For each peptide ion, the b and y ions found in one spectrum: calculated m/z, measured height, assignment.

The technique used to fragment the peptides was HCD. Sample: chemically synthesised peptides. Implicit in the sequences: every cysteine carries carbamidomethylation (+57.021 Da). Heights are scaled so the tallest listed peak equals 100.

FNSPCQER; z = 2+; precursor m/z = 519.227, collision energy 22
175.119 6 y1
262.119 87 b2
296.629 1 y4++
304.162 7 y2
345.155 22 y5++
349.151 45 b3
388.671 48 y6++
432.220 7 y3
445.693 14 y7++
446.203 5 b4
592.251 8 y4
606.234 2 b5
689.304 99 y5
734.293 1 b6
776.336 100 y6
863.335 1 b7
890.378 9 y7

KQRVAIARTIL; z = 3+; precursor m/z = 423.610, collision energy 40
132.102 27 y1
207.135 5 b3++
245.186 5 y2
256.669 2 b4++
257.161 2 b2
292.187 4 b5++
346.234 1 y3
348.729 2 b6++
379.250 1 y7++
384.248 7 b7++
413.262 6 b3
462.299 8 b8++
502.335 8 y4
506.835 14 y9++
512.330 5 b4
512.822 4 b9++
569.364 2 b10++
570.864 100 y10++
573.372 57 y5
583.367 7 b5
686.456 21 y6
696.452 2 b6
757.493 20 y7
767.489 2 b7
856.561 13 y8

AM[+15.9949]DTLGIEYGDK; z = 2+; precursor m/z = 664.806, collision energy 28
147.113 5 y1
219.080 39 b2
262.140 4 y2
319.161 18 y3
334.107 24 b3
435.154 25 b4
447.732 1 y8++
482.225 30 y4
548.238 8 b5
605.260 3 b6
611.267 32 y5
629.287 7 y11++
718.344 3 b7
724.351 12 y6
781.373 100 y7
847.387 2 b8
894.457 42 y8
995.504 29 y9
1010.450 1 b9
1110.531 84 y10
1182.498 1 b11
1257.567 1 y11

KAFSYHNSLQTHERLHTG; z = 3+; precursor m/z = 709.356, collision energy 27
200.139 13 b2
314.146 13 y3
347.208 8 b3
424.706 11 b7++
425.220 12 y7++
468.222 12 b8++
475.744 18 y8++
524.764 10 b9++
588.793 11 b10++
597.303 10 b5
639.831 12 y11++
696.853 14 y12++
712.374 11 y6
734.362 13 b6
765.382 42 y13++
846.914 31 y14++
849.433 15 y7
850.419 9 b14++
890.430 42 y15++
935.437 10 b8
950.480 23 y8
963.964 100 y16++
975.490 25 b16++
999.482 83 y17++

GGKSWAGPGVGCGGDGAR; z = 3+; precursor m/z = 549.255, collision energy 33
115.050 1 b2
175.119 9 y1
238.117 1 y5++
243.145 4 b3
246.156 1 y2
294.150 2 b6++
303.178 36 y3
330.177 3 b4
346.643 9 y7++
375.153 2 y8++
399.698 5 b9++
418.204 4 y4
449.233 1 b10++
475.226 13 y5
501.725 17 y11++
516.257 4 b5
530.235 6 y12++
532.247 66 y6
587.294 9 b6
644.315 14 b7
692.278 28 y7
749.299 100 y8
766.357 1 y16++
798.389 21 b9
848.368 9 y9
897.458 5 b10
905.389 16 y10
954.479 2 b11
1002.442 2 y11
1059.464 1 y12

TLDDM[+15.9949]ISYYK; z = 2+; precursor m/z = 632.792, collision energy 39
147.113 61 y1
215.139 61 b2
310.176 100 y2
468.213 3 y7++
473.239 48 y3
560.271 71 y4
673.356 21 y5
820.391 8 y6
935.418 6 y7
1050.445 17 y8